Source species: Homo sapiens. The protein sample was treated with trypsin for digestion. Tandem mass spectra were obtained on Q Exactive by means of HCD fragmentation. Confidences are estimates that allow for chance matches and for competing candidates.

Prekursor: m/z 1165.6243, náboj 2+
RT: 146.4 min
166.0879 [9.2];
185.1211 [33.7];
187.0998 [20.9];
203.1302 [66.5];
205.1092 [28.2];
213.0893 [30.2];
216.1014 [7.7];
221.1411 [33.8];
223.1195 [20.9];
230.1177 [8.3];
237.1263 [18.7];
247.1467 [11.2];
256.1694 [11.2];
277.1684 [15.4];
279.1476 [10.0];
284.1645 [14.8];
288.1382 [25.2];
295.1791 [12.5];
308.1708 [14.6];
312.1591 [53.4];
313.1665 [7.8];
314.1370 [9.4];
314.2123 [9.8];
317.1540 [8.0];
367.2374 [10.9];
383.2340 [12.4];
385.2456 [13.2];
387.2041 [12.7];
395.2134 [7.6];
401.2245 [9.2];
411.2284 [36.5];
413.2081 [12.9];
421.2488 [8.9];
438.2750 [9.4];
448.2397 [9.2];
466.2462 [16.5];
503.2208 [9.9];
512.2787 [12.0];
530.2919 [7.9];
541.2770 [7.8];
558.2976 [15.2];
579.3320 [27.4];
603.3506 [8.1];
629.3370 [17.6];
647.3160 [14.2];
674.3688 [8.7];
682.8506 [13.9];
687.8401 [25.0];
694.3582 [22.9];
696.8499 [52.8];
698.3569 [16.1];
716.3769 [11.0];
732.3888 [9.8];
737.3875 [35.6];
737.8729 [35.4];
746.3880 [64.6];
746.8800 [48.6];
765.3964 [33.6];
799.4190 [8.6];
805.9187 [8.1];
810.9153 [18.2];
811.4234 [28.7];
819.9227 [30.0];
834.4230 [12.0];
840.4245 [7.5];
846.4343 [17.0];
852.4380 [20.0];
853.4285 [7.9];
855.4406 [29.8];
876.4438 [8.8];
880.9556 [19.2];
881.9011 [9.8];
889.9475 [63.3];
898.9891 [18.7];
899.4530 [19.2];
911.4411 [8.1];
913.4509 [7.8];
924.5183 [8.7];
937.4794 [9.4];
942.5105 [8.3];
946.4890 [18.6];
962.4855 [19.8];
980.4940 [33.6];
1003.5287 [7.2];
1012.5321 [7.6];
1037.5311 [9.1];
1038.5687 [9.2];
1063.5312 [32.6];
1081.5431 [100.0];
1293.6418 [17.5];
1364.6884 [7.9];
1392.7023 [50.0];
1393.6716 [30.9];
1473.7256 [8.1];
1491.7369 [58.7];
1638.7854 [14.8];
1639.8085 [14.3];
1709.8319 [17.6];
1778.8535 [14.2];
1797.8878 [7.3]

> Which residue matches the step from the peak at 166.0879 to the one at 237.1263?
Here the gap is 71.0384, a match for alanine (A) with its residue mass of 71.0371.

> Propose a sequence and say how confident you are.
- GIHSAIDASQTPDVVFASILAAF, probability 0.99

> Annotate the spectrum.
166.0879 y1; 213.0893 int. PD; 216.1014 int. SQ; 230.1177 int. QT; 237.1263 y2; 247.1467 int. VF; 256.1694 int. LAA; 308.1708 b3; 312.1591 int. PDV; 314.1370 int. TPD; 314.2123 int. SIL; 395.2134 b4; 411.2284 int. PDVV; 413.2081 int. TPDV; 421.2488 y4; 448.2397 b5-H2O; 466.2462 b5; 541.2770 b11^2+; 558.2976 int. PDVVF; 579.3320 b6; 603.3506 y6-H2O; 629.3370 int. PDVVFA; 647.3160 b13^2+; 687.8401 b14-H2O^2+; 694.3582 b7; 696.8499 b14^2+; 737.3875 b15-H2O^2+; 737.8729 b15-NH3^2+; 746.3880 b15^2+; 765.3964 b8; 810.9153 b16-H2O^2+; 811.4234 b16-H2O^2+ isotope; 819.9227 b16^2+; 834.4230 b9-H2O; 846.4343 b17-H2O^2+; 852.4380 b9; 855.4406 b17^2+; 889.9475 b18-H2O^2+; 946.4890 b19-H2O^2+; 962.4855 b10-H2O; 980.4940 b10; 1003.5287 b20-NH3^2+; 1038.5687 b21-H2O^2+; 1063.5312 b11-H2O; 1081.5431 b11; 1293.6418 b13; 1364.6884 a14; 1392.7023 b14

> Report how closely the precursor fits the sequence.
Theory gives m/z 1165.6050; the error is then +16.6 ppm.

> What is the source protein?
Adenylate kinase 2, mitochondrial (AK2, P54819), residues 205 to 227.